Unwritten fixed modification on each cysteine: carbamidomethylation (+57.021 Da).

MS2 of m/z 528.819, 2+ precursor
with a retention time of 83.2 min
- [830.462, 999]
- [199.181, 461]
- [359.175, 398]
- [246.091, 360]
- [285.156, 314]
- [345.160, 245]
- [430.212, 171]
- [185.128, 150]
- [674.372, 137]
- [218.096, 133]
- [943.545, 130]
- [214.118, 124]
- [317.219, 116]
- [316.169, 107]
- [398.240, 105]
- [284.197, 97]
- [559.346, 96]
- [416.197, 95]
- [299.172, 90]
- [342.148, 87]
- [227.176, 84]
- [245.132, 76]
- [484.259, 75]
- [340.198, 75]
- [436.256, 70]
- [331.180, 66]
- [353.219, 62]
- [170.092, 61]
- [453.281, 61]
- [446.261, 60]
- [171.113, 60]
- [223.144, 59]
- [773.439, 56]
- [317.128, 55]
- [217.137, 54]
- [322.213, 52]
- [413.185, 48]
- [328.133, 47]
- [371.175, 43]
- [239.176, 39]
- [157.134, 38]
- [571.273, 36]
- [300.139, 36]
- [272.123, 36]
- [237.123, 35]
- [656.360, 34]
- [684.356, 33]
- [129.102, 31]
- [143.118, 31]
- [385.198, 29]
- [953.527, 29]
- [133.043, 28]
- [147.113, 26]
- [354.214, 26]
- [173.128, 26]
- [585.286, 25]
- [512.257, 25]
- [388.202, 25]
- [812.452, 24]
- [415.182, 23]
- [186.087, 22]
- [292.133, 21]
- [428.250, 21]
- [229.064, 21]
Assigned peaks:
ion	m/z
y1-18	129.102
y1	147.113
a2	199.181
b2	227.176
internal GVD	272.123
b3	284.197
y3	317.219
internal DLEG	415.182
y4-18	428.250
y4	446.261
y5	559.346
y6-18	656.360
y6	674.372
y7	773.439
y8-18	812.452
y8	830.462
y9	943.545
Putative peptide: LIGVDLEGLK (near certain)
Modified residues: none; Bonds covered: 8 of 9; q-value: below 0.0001; Protein match: RIB43A-like with coiled-coils protein 2 (g.22082, A0A1B6EV17); Stretches of unproven order: G8-L9

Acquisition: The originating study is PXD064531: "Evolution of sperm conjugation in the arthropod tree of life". The sample: organism: Cuerna striata; material: spermatostyles (pooled from several males); extract: SDS-PAGE gel slice, in-gel tryptic digest; fraction: gel slice 2. The digestion used trypsin. MS instrument: Orbitrap Fusion Lumos.